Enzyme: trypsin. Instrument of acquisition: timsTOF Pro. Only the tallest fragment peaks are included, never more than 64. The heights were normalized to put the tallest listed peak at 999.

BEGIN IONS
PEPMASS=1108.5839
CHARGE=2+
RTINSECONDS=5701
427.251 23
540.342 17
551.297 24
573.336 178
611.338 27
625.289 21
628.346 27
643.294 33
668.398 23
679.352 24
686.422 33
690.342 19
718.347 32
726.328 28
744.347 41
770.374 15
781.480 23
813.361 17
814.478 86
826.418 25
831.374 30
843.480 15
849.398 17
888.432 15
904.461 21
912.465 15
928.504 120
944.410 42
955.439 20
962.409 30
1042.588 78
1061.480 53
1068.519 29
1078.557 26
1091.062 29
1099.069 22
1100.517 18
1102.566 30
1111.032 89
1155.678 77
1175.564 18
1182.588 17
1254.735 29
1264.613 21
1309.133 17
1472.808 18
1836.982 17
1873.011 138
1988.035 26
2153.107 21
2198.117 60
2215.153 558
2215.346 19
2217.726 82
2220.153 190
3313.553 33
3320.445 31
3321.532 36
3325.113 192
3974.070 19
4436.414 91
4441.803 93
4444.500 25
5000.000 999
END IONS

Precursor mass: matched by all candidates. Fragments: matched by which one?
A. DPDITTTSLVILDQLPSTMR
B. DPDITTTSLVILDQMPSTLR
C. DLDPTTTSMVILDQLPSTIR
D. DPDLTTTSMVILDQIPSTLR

Option C, DLDPTTTSMVILDQLPSTIR. Series b and y, matched ions: 4 for A, 5 for B, 14 for C and 12 for D.

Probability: 99%
Peak labels:
m/z 573.336: y5
m/z 686.422: y6
m/z 814.478: y7
m/z 1042.588: y9
m/z 1155.678: y10
m/z 1254.735: y11
m/z 1472.808: y13
m/z 1873.011: y17
m/z 1988.035: y18
m/z 643.294: b6
m/z 744.347: b7
m/z 831.374: b8
m/z 962.409: b9
m/z 1061.480: b10
m/z 928.504: y17-NH3++
m/z 625.289: b6-H2O
m/z 726.328: b7-H2O
m/z 813.361: b8-H2O
m/z 944.410: b9-H2O